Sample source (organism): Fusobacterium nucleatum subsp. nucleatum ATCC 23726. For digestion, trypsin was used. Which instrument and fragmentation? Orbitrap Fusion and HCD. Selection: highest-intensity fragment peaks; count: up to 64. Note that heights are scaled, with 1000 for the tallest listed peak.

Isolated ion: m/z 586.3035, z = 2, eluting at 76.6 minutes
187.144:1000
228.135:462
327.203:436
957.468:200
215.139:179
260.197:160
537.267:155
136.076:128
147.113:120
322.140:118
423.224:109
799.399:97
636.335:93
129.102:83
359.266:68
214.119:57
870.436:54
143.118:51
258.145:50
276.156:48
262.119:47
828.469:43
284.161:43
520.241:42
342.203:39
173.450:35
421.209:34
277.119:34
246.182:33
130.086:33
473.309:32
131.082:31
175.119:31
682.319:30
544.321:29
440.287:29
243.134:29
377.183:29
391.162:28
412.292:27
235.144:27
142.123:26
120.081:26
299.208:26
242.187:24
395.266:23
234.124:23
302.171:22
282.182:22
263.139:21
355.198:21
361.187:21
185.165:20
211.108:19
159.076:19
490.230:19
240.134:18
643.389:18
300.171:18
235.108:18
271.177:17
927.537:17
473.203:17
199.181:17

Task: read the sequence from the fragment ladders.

The precursor ion at m/z 586.3035 carries charge 2+, so its neutral mass is 1170.592 Da.

y series, C-terminal end first, starting from the mass of water plus a proton (19.018):
y1 147.113: +128.095 = K
y2 276.156: +129.043 = E
y3 423.224: +147.068 = F
y4 537.267: +114.043 = N
y5 636.335: +99.068 = V
y6 799.399: +163.064 = Y
y7 870.436: +71.037 = A
y8 957.468: +87.032 = S
Beyond the last y ion, up to the whole peptide (MH+): 214.13 = possibly L/I + T (order not shown)

Reading the b ions from the N-terminus, with a proton (1.007) as the start:
b2 215.139: +214.132 = possibly L/I + T (order not shown)
b3 302.171: +87.032 = S

These steps get as far as [214.132 Da]SAYVNFEK, leaving the gaps open.

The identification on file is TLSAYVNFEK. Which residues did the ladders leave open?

- TL: calculated 214.132, observed 214.132
The whole peptide comes to 1170.592 Da, against 1170.592 measured.

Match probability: 99%
Peak annotations: 187.14 [a2], 957.47 [y8], 215.14 [b2], 537.27 [y4], 136.08 [Imm-Y], 147.11 [y1], 322.14 [internal-SAY], 423.22 [y3], 799.40 [y6], 636.34 [y5], 129.10 [y1-H2O], 214.12 [internal-VN], 870.44 [y7], 258.15 [y2-H2O], 276.16 [y2], 262.12 [internal-NF], 284.16 [b3-H2O], 520.24 [y4-NH3], 421.21 [internal-SAYV], 277.12 [internal-FE], 130.09 [y1-NH3], 131.08 [internal-SA-CO], 377.18 [internal-YVN], 391.16 [internal-NFE], 235.14 [internal-YV-CO], 120.08 [Imm-F], 234.12 [internal-NF-CO], 302.17 [b3], 263.14 [internal-YV], 355.20 [b4-H2O], 361.19 [internal-VNF], 159.08 [internal-SA], 490.23 [internal-VNFE], 235.11 [internal-AY]
Likely interfering peptide: ELVGQVAANIR [z=2] - 175.12 [y1], 243.13 [b2], 342.20 [b3], 544.32 [y5], 643.39 [y6], 828.47 [y8], 927.54 [y9]